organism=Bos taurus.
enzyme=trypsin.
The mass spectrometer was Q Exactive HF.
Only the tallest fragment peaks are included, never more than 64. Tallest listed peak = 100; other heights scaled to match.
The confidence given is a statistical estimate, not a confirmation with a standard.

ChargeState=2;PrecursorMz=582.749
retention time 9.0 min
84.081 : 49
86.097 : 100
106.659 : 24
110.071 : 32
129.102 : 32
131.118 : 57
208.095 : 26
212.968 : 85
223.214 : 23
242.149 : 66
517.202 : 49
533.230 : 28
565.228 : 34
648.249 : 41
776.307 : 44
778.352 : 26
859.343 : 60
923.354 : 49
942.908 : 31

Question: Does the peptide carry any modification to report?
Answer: Yes, it bears oxidation on M3.

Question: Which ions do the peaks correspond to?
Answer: y(4) 533.230 | y(5) 648.249 | y(6) 776.307 | y(7) 923.354 | b(2) 242.149 | y(8)-H2O++ 517.202 | immonium L/I 86.097

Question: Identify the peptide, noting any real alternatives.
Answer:
* LQM(+15.99)QDDNER | almost certain

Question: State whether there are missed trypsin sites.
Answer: No missed sites.